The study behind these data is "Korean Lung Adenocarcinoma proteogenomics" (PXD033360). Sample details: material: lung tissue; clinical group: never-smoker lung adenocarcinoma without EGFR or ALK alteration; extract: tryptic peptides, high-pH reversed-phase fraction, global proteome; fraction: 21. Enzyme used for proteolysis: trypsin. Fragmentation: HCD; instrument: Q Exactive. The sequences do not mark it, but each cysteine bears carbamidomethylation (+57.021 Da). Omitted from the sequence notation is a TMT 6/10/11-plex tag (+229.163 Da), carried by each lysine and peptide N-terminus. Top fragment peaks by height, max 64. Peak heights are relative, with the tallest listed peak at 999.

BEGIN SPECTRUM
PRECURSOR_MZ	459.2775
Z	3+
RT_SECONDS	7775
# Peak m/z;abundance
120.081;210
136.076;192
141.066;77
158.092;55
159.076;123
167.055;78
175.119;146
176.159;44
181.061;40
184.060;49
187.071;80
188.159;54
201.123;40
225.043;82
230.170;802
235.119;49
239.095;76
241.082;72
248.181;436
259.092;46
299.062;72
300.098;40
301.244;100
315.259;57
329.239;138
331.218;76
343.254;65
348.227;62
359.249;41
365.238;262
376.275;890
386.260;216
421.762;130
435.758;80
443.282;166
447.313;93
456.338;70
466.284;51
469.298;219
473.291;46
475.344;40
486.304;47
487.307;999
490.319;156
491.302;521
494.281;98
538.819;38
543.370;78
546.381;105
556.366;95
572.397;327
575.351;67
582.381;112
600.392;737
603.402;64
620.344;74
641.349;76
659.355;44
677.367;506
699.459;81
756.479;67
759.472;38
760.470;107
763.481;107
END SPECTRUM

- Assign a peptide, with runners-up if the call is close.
  VGTLVGEDK
Certainty: 99%

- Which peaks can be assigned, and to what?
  {"141.066": "internal GT-H2O", "159.076": "internal GT", "187.071": "internal GE", "230.170": "tag ion", "301.244": "a1", "329.239": "b1", "359.249": "y1-NH3", "376.275": "y1", "386.260": "b2", "469.298": "b3-H2O", "473.291": "y2-H2O", "487.307": "b3", "491.302": "y2", "572.397": "a4", "582.381": "b4-H2O", "600.392": "b4", "620.344": "y3", "659.355": "y4-H2O", "677.367": "y4", "699.459": "b5", "756.479": "b6"}

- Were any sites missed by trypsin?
  No, none.